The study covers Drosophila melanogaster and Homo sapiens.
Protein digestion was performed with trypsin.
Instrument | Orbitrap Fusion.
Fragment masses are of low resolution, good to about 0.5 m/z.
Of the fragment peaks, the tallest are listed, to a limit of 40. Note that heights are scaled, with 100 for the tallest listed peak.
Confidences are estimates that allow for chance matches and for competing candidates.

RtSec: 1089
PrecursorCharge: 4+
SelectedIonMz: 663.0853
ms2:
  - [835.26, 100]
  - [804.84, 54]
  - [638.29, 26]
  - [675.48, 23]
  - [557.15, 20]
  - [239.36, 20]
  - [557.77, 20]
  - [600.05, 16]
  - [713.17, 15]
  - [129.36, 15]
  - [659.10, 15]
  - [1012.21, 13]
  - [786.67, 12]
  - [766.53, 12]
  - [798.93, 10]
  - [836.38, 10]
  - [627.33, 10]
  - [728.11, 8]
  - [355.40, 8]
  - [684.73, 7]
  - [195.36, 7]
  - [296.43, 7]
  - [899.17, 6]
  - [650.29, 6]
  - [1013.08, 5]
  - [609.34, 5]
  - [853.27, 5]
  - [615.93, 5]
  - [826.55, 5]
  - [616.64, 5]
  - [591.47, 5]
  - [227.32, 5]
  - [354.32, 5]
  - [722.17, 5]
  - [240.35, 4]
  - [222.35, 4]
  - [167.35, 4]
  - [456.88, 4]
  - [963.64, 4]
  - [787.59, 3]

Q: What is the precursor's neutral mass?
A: Using (m/z − 1.00728) × 4, the mass is 2648.312 Da.

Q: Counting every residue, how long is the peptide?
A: A total of 24 residues.

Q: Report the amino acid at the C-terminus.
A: Arginine [R].

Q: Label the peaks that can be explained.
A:
591.47	y4
296.43	y4²⁺
615.93	y11²⁺
684.73	y12²⁺ +H
456.88	y12³⁺
713.17	y13²⁺ +G
786.67	y14²⁺ +F
835.26	y15²⁺ +P
557.15	y15³⁺
899.17	y16²⁺ +K
600.05	y16³⁺
1012.21	y18²⁺ +PE
728.11	y20³⁺ +GT
804.84	y22³⁺ +DD
239.36	b2 +TH
627.33	b6
853.27	b8 +PE
609.34	b6-H2O
675.48	y12-H2O²⁺ or y18³⁺

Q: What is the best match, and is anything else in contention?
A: THDDGTPEKPFGHALVAGIDRYPR
Probability correct: 99%